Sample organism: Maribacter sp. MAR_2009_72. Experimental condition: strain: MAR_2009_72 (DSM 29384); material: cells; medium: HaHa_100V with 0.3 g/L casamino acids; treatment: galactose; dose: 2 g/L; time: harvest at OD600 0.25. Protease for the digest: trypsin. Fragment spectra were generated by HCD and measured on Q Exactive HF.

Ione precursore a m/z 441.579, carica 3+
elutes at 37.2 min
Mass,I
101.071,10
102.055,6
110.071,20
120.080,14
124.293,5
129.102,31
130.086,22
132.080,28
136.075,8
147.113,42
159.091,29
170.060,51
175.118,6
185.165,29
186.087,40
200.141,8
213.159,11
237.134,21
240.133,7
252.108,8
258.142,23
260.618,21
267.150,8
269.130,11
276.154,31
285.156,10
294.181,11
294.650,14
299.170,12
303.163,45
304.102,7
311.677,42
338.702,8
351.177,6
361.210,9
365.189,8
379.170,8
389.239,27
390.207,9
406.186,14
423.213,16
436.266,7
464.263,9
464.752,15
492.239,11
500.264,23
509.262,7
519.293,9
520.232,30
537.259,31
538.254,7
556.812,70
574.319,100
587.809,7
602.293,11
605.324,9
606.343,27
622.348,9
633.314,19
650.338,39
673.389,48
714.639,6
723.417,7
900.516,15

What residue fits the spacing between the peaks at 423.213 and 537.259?
The interval measures 114.046 and matches asparagine (N), residue mass 114.043.

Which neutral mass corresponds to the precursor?
1321.715 Da, which is the difference m/z − 1.00728 multiplied by 3.

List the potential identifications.
WVHNIVGQIEK (very high)

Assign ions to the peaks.
imm(Q) 101.071; imm(E) 102.055; imm(H) 110.071; y_1-H2O 129.102; y_1-NH3 130.086; y_1 147.113; imm(W) 159.091; internal-IV-CO 185.165; internal-GQ 186.087; internal-IV 213.159; internal-VH 237.134; internal-HN 252.108; y_2-H2O 258.142; b_4-NH3++ 260.618; b_4++ 269.130; y_2 276.154; internal-VGQ 285.156; internal-GQI 299.170; internal-VHN 351.177; y_3 389.239; b_3 423.213; internal-VHNI 464.263; y_4-NH3 500.264; a_4 509.262; y_9++ 519.293; b_4-NH3 520.232; b_4 537.259; y_5 574.319; a_5 622.348; b_5-NH3 633.314; b_5 650.338; y_6 673.389; y_8 900.516

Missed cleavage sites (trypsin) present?
None.